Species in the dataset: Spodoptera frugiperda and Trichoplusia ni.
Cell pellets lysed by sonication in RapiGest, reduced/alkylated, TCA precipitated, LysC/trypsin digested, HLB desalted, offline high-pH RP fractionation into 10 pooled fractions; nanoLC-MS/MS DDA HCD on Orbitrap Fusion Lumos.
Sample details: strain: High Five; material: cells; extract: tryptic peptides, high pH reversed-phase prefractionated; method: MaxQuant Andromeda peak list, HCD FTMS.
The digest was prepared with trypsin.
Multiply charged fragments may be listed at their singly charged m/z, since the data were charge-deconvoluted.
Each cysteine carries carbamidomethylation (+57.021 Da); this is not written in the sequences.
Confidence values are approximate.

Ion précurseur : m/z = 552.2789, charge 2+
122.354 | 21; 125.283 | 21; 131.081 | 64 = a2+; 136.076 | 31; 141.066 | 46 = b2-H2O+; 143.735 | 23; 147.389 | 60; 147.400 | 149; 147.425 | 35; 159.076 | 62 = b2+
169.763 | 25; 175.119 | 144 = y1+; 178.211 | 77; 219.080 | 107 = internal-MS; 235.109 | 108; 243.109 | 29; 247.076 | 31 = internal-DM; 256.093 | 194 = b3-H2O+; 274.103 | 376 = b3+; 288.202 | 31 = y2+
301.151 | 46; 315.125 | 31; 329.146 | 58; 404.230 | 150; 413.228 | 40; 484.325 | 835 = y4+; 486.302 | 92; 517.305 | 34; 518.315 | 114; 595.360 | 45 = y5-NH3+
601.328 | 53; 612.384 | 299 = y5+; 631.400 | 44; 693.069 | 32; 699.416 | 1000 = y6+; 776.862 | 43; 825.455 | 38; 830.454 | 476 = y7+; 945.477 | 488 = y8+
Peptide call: ASDMSQPVIR, secure
Modified residues: none
Intensity explained: 76%
Bond coverage: 7 of 9
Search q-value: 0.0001
Measured neutral mass: 1102.543 Da
Stretches of unproven order: A1-S2, P7-V8